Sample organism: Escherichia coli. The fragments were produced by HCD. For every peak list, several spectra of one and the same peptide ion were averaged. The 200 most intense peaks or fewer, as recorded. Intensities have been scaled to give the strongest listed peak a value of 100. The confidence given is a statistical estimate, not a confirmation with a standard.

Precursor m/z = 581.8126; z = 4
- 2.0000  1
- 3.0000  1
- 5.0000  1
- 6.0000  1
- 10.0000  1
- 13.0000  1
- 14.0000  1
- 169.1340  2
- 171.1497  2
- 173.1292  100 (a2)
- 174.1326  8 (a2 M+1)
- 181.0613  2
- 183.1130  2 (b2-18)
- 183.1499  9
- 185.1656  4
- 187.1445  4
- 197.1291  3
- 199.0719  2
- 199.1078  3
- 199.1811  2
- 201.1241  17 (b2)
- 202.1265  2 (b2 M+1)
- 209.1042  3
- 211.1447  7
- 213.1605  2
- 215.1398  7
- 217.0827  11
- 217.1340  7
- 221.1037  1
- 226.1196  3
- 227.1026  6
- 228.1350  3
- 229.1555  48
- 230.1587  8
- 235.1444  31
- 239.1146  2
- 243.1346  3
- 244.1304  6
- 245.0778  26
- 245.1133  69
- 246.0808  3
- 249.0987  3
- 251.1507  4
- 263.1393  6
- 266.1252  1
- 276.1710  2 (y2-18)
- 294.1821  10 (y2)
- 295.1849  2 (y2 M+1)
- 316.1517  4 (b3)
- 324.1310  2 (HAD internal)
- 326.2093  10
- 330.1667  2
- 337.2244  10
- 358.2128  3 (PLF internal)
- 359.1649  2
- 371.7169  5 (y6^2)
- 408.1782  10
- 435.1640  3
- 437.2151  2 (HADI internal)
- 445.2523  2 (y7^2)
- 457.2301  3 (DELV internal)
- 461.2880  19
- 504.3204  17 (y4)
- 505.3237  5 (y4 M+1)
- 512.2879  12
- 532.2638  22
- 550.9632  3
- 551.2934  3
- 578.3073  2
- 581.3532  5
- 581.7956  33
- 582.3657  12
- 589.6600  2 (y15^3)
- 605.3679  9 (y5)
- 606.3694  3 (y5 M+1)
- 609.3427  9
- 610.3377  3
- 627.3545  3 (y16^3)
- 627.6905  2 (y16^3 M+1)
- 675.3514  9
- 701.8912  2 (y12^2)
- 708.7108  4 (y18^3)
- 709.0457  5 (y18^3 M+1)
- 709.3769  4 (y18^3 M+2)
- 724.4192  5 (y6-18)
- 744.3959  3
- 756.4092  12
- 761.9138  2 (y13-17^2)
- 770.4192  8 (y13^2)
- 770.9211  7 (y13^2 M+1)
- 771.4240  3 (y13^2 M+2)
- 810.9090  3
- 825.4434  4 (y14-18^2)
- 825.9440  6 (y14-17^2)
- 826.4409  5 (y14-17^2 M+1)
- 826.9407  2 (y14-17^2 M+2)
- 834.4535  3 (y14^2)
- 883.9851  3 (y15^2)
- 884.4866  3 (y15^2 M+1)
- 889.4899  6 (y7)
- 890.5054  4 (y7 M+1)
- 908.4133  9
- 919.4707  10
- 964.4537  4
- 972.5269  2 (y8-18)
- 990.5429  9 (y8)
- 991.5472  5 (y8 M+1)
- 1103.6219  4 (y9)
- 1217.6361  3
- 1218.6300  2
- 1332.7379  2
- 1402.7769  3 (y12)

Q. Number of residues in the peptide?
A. Length: 20 residues.

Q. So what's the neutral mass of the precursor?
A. By the relation M = (m/z − 1.00728) × 4, M is 2323.221 Da.

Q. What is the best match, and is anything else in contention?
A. SLDELVQHADILTFHTPLFK
Conf.: very high
Other contenders: nothing close